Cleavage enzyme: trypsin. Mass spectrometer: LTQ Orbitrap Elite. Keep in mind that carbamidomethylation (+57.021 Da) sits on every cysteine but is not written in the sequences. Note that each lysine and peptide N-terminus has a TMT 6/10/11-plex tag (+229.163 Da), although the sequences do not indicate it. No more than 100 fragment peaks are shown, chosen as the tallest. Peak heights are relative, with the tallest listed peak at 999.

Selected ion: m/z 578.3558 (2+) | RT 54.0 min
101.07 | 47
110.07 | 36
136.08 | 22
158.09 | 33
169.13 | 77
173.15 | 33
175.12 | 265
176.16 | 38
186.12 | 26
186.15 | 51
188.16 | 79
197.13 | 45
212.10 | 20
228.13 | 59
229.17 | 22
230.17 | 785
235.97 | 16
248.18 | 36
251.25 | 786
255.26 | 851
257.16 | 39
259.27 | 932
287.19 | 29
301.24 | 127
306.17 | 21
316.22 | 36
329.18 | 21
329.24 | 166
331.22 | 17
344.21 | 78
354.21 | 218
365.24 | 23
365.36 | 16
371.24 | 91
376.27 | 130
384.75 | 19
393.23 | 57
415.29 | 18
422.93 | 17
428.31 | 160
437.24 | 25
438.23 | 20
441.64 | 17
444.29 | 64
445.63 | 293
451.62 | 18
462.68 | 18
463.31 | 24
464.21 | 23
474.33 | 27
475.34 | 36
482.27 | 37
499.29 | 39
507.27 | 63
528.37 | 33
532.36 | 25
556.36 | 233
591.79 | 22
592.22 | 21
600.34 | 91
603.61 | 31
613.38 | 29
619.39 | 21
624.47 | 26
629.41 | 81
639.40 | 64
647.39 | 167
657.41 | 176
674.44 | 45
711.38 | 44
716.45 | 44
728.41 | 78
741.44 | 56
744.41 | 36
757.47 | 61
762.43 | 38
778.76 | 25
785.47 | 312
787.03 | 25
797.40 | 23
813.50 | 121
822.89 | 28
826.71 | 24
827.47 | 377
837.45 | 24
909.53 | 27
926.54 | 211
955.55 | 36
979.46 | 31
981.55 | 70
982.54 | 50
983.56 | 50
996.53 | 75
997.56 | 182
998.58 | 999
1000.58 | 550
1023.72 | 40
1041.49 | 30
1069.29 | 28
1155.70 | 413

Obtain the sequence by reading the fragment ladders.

The precursor at m/z 578.3558 with charge 2+ has a neutral mass of 1154.697 Da.

y series, C-terminal residue first, counted from water plus a proton (19.018):
y1 175.12: +156.10 = R
y3 371.24: +196.12 = a gap consistent with P + V
y4 499.29: +128.05 = Q
y5 600.34: +101.05 = T
y6 728.41: +128.07 = Q
y7 827.47: +99.06 = V
From the final y ion to the whole peptide (MH+): 328.23 = V with the terminal +229.16

Here is the b series, read from the N-terminus and starting from a proton (1.007):
b1 329.24: +328.23 = V with the terminal +229.16
b2 428.31: +99.07 = V
b3 556.36: +128.05 = Q
b4 657.41: +101.05 = T
b5 785.47: +128.06 = Q
Delta mass, final b ion to full peptide (MH+ minus water): 352.22 = an unresolved gap

Result: VVQTQ[196.12 Da]R, incomplete where a mass is shown.

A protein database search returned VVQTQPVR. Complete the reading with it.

PV accounts for the 196.12 gap (calc. 196.121).
The whole peptide comes to 1154.697 Da, against 1154.697 measured.

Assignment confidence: 0.99
Assignments:
175.12	y1
371.24	y3
499.29	y4
600.34	y5
728.41	y6
827.47	y7
329.24	b1
428.31	b2
556.36	b3
657.41	b4
785.47	b5
158.09	y1-NH3
257.16	y2-NH3
354.21	y3-NH3
482.27	y4-NH3
711.38	y6-NH3
639.40	b4-H2O
301.24	a1
528.37	a3
629.41	a4
757.47	a5
1155.70	prec
329.18	internal VQT
101.07	Q immonium
230.17	whole tag